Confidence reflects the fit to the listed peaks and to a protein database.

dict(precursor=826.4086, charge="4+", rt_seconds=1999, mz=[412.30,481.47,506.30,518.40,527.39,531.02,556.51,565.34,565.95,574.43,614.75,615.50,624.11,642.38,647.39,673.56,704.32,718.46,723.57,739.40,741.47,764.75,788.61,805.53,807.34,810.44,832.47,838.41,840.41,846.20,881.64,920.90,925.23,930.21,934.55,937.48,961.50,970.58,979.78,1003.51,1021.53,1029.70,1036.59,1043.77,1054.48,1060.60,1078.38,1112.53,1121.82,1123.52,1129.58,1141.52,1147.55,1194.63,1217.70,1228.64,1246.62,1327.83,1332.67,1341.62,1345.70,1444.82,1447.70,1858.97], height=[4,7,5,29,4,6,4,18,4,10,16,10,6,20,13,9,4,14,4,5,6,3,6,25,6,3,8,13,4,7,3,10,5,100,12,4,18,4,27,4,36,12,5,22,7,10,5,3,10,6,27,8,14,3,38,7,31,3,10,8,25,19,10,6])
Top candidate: KFDDPTQEVSVVVPADKDDPVSESAEPVFR
Match confidence: very strong, 99%
Modified residues: none
Chemical formula: C145H224N36O52
Monoisotopic mass: 3301.5990 Da
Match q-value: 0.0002
Precursor neutral mass: 3301.605 Da
Marked peaks:
m/z 481.47: b(8)^2
m/z 506.30: b(4)
m/z 518.40: y(4)
m/z 531.02: b(9)^2
m/z 565.34: b(10)-H2O^2
m/z 574.43: b(10)^2
m/z 624.11: b(11)^2
m/z 647.39: y(5)
m/z 673.56: b(12)^2
m/z 704.32: b(6)
m/z 718.46: y(6)
m/z 805.53: y(7)
m/z 832.47: b(7)
m/z 846.20: y(15)^2
m/z 881.64: y(16)^2
m/z 920.90: y(17)-H2O^2
m/z 930.21: y(17)^2
m/z 934.55: y(8)
m/z 961.50: b(8)
m/z 970.58: y(18)-H2O^2
m/z 979.78: y(18)^2
m/z 1003.51: y(9)-H2O
m/z 1021.53: y(9)
m/z 1043.77: b(19)^2 or b(29)^3
m/z 1060.60: b(9)
m/z 1129.58: b(10)-H2O
m/z 1141.52: b(21)^2
m/z 1147.55: b(10)
m/z 1217.70: y(11)
m/z 1228.64: b(11)-H2O
m/z 1246.62: b(11)
m/z 1332.67: y(12)
m/z 1345.70: b(12)
m/z 1444.82: b(13)
m/z 1447.70: y(13)
m/z 1858.97: y(17)

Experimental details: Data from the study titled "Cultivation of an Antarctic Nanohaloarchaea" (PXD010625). Conditions of this sample: run type: fraction series; organism: Candidatus Nanohaloarchaeum antarcticus with Halorubrum lacusprofundi (enrichment co-culture); material: cells (whole cell protein extract); extract: SDS-PAGE gel slice, in-gel trypsin digest; fraction: gel slice 52-95 kDa. Protease used: trypsin. Recorded on Orbitrap Fusion Lumos. Fragments were measured at unit resolution, so match them within 0.5 m/z.